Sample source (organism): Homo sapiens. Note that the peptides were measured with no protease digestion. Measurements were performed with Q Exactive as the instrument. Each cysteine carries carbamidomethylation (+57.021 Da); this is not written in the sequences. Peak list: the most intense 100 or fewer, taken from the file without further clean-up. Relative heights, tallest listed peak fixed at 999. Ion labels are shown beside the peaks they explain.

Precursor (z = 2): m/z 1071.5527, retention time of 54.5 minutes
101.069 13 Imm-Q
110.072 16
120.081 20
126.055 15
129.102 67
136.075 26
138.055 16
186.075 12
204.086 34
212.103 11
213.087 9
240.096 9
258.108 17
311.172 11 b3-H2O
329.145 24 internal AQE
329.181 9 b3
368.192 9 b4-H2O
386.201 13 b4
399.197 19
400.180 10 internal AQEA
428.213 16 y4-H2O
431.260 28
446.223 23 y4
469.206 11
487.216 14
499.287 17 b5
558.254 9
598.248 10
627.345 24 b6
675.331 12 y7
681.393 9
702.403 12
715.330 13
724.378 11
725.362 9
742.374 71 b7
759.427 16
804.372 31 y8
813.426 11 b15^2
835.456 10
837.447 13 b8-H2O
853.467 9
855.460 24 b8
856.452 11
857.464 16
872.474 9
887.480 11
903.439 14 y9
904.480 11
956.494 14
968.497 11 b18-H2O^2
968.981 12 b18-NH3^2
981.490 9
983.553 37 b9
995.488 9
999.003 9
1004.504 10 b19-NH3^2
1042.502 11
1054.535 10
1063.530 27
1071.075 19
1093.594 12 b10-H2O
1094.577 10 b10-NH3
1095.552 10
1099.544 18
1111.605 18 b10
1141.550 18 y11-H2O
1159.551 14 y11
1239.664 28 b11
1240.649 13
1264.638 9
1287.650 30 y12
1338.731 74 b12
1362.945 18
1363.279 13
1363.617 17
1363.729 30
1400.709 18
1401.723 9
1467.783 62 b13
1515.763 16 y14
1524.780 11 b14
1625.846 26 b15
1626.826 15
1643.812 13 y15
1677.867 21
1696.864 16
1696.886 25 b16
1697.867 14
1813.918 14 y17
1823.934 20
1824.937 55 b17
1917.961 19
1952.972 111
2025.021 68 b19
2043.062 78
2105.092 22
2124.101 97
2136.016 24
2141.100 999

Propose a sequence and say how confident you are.
[Acetyl]-ASKGLQDLKQQVEGTAQEAV
ID confidence: 99%

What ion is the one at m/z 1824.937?
The ion observed at m/z 1824.937 is b17. It represents the first 17 residues (ASKGLQDLKQQVEGTAQ), charge 1+.

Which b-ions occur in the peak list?
b3, b4, b5, b6, b7, b8, b9, b10, b11, b12, b13, b14, b15, b16, b17 and b19.

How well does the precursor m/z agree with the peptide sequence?
-2.6 ppm, based on a calculated m/z of 1071.5555.

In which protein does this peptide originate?
Adipogenesis regulatory factor (ADIRF, Q15847), residues 2 to 21.